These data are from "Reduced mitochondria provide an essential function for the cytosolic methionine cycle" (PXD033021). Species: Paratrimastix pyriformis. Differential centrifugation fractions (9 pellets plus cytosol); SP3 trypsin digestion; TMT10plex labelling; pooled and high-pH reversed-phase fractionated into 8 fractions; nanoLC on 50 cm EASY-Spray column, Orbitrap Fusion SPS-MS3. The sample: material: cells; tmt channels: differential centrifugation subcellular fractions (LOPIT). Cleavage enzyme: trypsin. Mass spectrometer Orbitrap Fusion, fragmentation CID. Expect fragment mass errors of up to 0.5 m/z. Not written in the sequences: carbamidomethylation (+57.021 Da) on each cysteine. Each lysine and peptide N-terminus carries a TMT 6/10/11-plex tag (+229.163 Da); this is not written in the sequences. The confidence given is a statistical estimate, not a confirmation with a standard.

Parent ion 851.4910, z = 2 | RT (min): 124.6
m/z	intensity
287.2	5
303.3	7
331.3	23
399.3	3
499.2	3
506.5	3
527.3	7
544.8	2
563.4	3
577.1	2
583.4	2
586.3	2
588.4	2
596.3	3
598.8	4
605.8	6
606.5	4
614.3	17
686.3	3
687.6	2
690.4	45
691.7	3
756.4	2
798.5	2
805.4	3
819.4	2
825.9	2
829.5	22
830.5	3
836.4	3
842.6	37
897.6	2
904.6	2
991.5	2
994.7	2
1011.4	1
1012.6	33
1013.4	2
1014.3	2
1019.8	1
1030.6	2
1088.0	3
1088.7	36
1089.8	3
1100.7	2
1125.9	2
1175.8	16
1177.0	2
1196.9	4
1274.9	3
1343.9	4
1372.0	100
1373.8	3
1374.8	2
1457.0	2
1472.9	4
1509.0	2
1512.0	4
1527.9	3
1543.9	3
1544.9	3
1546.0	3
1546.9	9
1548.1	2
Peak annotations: 303.3 -> a1, 331.3 -> b1, 506.5 -> y4, 527.3 -> b3, 588.4 -> y11++, 596.3 -> b4-H2O, 614.3 -> b4, 690.4 -> y6, 798.5 -> b6, 842.6 -> p-H2O++, 897.6 -> b7, 904.6 -> y8, 991.5 -> y9, 994.7 -> b8-H2O, 1012.6 -> b8, 1013.4 -> b8 iso1, 1088.7 -> y10, 1089.8 -> y10 iso1, 1175.8 -> y11, 1177.0 -> y11 iso1, 1196.9 -> b10, 1274.9 -> y12, 1343.9 -> b11, 1372.0 -> y13, 1457.0 -> b12, 1527.9 -> b13
Ranked matches:
1) TPVSPSVDLAFIAR 99%
Modifications: only the fixed ones
Theoretical neutral mass: 1700.9664 Da
Matched intensity: 74%
Taxon: Paratrimastix pyriformis
Order not shown by the fragments: L9-A10